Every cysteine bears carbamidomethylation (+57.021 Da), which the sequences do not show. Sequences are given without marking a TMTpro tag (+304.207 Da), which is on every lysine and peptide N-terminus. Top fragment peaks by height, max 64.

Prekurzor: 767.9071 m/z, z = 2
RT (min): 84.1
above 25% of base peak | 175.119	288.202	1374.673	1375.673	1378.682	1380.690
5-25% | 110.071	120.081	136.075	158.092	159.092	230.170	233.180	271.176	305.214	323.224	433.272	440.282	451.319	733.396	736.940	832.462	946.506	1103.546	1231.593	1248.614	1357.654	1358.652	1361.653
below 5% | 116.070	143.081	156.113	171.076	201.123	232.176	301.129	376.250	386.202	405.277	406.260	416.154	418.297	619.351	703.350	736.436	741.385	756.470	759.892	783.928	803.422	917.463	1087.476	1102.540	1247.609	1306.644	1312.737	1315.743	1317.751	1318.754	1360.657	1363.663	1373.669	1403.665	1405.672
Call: QWNVNWDIR
How sure: 99%
Modified residues: only the fixed ones | Molecular formula: C64[13C]7H104N18[15N]2O18 | Bond coverage: 7 of 8 | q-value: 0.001 | Taxon: Homo sapiens | Precursor neutral mass: 1533.800 Da
Peak identities: 175.119 [y1], 288.202 [y2], 703.350 [y5], 1102.540 [y8], 433.272 [b1], 619.351 [b2], 733.396 [b3], 832.462 [b4], 946.506 [b5], 1247.609 [b7], 158.092 [y1-NH3], 271.176 [y2-NH3], 386.202 [y3-NH3], 405.277 [a1], 416.154 [internal NWD], 159.092 [imm(W)], 305.214 [whole tag]

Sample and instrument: Sample species: Homo sapiens. Proteolysis: trypsin. The measurements used Orbitrap Exploris 480 as the mass spectrometer and HCD for fragmentation.